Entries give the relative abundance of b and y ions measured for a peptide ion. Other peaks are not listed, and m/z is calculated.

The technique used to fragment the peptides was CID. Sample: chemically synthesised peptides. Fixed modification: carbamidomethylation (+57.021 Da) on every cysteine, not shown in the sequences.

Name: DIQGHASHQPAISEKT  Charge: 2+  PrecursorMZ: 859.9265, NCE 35
248.160 22 y2
357.177 18 b3
377.203 32 y3
414.198 19 b4
437.237 3 y8 2+
464.235 252 y4
487.726 58 b9 2+
536.252 23 b10 2+
549.283 23 y10 2+
551.257 135 b5
571.771 197 b11 2+
577.319 87 y5
622.294 200 b6
628.313 166 b12 2+
648.356 37 y6
653.331 95 y12 2+
671.829 80 b13 2+
681.842 101 y13 2+
709.326 119 b7
736.350 329 b14 2+
745.409 750 y7
800.397 503 b15 2+
802.413 316 y15 2+
846.385 160 b8
873.468 35 y8
974.444 999 b9
1010.527 124 y9
1071.497 20 b10
1097.559 238 y10
1142.534 177 b11
1168.596 181 y11
1255.618 653 b12
1305.655 33 y12
1342.650 47 b13
1362.676 65 y13
1471.692 121 b14
1490.735 4 y14
1599.787 1 b15

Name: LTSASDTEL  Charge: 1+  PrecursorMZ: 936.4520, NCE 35
302.171 5 b3
362.192 19 y3
373.208 24 b4
460.240 39 b5
477.219 8 y4
564.251 110 y5
575.267 207 b6
635.288 90 y6
676.315 372 b7
722.320 221 y7
805.357 999 b8
823.368 39 y8

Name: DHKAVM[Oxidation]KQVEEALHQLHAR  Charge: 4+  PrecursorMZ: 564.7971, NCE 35
166.105 6 y4 3+
175.119 60 y1
184.436 5 b5 3+
191.098 8 b3 2+
192.111 9 y3 2+
226.616 27 b4 2+
233.448 9 b6 3+
246.156 58 y2
248.653 29 y4 2+
253.093 227 b2
254.477 50 y6 3+
276.146 25 b7 3+
276.150 25 b5 2+
292.172 8 y7 3+
312.682 35 y5 2+
318.832 12 b8 3+
349.668 24 b6 2+
381.188 242 b3
381.212 242 y6 2+
383.215 191 y3
394.869 18 b10 3+
413.716 86 b7 2+
437.754 94 y7 2+
452.225 98 b4
461.563 61 b12 3+
473.272 116 y8 2+
477.745 179 b8 2+
496.299 340 y4
499.257 62 b13 3+
520.286 681 y13 3+
527.279 360 b9 2+
544.944 999 b14 3+
551.294 122 b5
569.298 60 y14 3+
587.630 188 b15 3+
591.800 115 b10 2+
602.315 544 y10 2+
602.321 544 y15 3+
624.358 405 y5
625.324 203 b16 3+
651.849 327 y11 2+
656.322 147 b11 2+
671.011 182 b17 3+
691.840 177 b12 2+
694.690 89 b18 3+
698.329 116 b6
714.385 38 y18 3+
715.879 441 y12 2+
748.382 196 b13 2+
761.417 201 y6
779.926 94 y13 2+
816.912 64 b14 2+
826.424 105 b7
853.444 21 y14 2+
874.501 29 y7
880.941 19 b15 2+
937.483 16 b16 2+
938.497 16 y16 2+
945.538 28 y8
954.483 15 b8
1002.544 6 y17 2+
1041.531 1 b18 2+
1053.551 4 b9
1074.580 8 y9
1182.594 1 b10
1203.623 3 y10
1302.691 1 y11
1495.757 2 b13

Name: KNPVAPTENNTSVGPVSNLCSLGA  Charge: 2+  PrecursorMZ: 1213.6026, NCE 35
340.198 1 b3
347.193 2 y4
439.266 74 b4
507.223 46 y5
510.303 192 b5
607.356 6 b6
620.307 36 y6
627.310 11 b12 2+
705.355 4 b14 2+
708.404 30 b7
734.350 26 y7
803.415 17 b16 2+
821.382 84 y8
837.446 87 b8
903.953 6 b18 2+
920.451 8 y9
951.489 89 b9
960.495 50 b19 2+
1017.503 162 y10
1065.532 97 b10
1074.525 920 y11
1084.026 48 b21 2+
1166.580 193 b11
1169.079 89 b23 2+
1173.593 159 y12
1253.612 127 b12
1260.625 128 y13
1352.680 999 b13
1361.673 63 y14
1409.702 185 b14
1475.716 36 y15
1506.755 9 b15
1589.759 76 y16
1605.823 272 b16
1692.855 57 b17
1718.801 13 y17
1806.898 53 b18
1819.849 7 y18
1916.902 372 y19
1919.982 109 b19
1987.939 209 y20